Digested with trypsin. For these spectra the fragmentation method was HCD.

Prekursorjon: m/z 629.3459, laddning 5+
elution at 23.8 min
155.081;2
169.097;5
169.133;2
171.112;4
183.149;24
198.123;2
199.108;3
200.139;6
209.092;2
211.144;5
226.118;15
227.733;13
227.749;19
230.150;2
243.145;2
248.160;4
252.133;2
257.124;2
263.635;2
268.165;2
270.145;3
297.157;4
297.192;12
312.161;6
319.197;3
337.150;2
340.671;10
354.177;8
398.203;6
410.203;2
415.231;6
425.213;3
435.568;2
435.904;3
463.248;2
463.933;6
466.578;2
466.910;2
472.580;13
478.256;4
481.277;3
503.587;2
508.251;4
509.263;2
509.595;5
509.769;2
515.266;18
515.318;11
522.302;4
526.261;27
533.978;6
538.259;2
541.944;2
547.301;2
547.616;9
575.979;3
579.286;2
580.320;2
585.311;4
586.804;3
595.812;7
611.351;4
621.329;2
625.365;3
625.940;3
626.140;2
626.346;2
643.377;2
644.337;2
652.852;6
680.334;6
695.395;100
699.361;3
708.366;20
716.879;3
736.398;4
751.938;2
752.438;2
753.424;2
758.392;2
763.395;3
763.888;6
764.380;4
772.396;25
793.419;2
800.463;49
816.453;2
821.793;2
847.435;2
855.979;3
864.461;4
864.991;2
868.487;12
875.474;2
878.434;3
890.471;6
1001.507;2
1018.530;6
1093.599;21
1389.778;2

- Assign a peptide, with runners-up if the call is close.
  TPAQQPGPTKPSPQQPIPAKPQPQQPVATK
Match confidence: very strong
Also possible: none in contention

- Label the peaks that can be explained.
  y13++: 695.395
y15++: 800.463
b5: 526.261
b15++: 772.396
PI-CO internal: 183.149
y10: 1093.599
b14++: 708.366
QP internal: 226.118
PAK internal: 297.192
y8: 868.487
y5: 515.318
QQP internal: 354.177
b12++: 595.812
y15+++: 533.978
b7: 680.334
b4: 398.203
y13+++: 463.933
b15-NH3++: 763.888
AK internal: 200.139
PA internal: 169.097
PI internal: 211.144
y11++: 611.351
b5-H2O: 508.251
PAQ internal: 297.157
PAKPQ internal: 522.302
y2: 248.160
a2: 171.112
PAQQ internal: 425.213
b2: 199.108
y3: 319.197
y16-NH3++: 855.979
PGPTK internal: 481.277
b15-H2O++: 763.395
b12-H2O++: 586.804
parent-NH3^5: 625.940
b14-H2O++: 699.361
b9: 878.434
y6-H2O: 625.365
b3: 270.145
y14++ isotope: 752.438
QP-CO internal: 198.123
y14++: 751.938
b13++: 644.337
QQ internal: 257.124
PQPQQ internal: 579.286
y6-NH3: 626.346
y23+++: 821.793
y10++: 547.301
parent-NH3^5 isotope: 626.140
PG internal: 155.081
y6: 643.377
y7-H2O: 753.424
y13: 1389.778
PSPQQ internal: 538.259
PVA internal: 268.165
y2-H2O: 230.150
b3-H2O: 252.133
PSPQ internal: 410.203

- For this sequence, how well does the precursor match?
  Calc. m/z 629.3460, error -0.1 ppm.

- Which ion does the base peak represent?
  m/z 695.395 is y13++: the last 13 residues (PAKPQPQQPVATK), charge 2+.